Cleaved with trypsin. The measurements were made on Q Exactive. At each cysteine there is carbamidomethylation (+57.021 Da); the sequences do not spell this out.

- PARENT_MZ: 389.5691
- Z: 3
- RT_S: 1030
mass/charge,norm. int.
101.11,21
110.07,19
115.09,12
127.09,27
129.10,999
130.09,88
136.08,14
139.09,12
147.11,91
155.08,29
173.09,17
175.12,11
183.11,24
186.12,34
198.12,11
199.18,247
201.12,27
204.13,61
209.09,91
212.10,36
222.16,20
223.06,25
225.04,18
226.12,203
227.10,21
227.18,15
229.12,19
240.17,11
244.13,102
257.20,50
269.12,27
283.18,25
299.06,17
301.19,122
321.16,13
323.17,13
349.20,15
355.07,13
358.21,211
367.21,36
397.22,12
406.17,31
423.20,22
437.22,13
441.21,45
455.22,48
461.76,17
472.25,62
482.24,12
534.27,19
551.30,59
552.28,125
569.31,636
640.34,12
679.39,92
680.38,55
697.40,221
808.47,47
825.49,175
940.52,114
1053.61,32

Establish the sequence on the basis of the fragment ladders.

A precursor at m/z 389.5691 with charge 3+ means a neutral mass of 1165.685 Da.

y ladder as read from the C-terminus, with water plus a proton (19.018) as the base:
y1 147.11: +128.09 = K
y2 204.13: +57.02 = G
y3 301.19: +97.06 = P
y4 358.21: +57.02 = G
y5 472.25: +114.04 = N
y6 569.31: +97.06 = P
y7 697.40: +128.09 = K
y8 825.49: +128.09 = K
y9 940.52: +115.03 = D
y10 1053.61: +113.09 = L/I
Subtract the last y ion from the whole peptide (MH+): 113.08 = L/I

For the matched peptide, LLDKKPNGPGK, the calculated mass is 1165.682 Da. Note that the steps do not separate L from I.

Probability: 99%
Peak assignments: 101.11 = immonium K; 127.09 = int GP-CO; 129.10 = y1-H2O; 130.09 = y1-NH3; 147.11 = y1; 155.08 = int GP; 186.12 = y2-H2O; 199.18 = a2; 201.12 = int LD-CO; 204.13 = y2; 212.10 = int PN; 227.18 = b2; 229.12 = int LD; 244.13 = int DK; 257.20 = int KK; 269.12 = int PNG; 283.18 = y3-H2O; 301.19 = y3; 349.20 = y7^2; 358.21 = y4; 397.22 = int KPNG; 423.20 = int PNGPG; 455.22 = y5-NH3; 461.76 = y9-H2O^2; 472.25 = y5; 552.28 = y6-NH3; 569.31 = y6; 680.38 = y7-NH3; 697.40 = y7; 808.47 = y8-NH3; 825.49 = y8; 940.52 = y9; 1053.61 = y10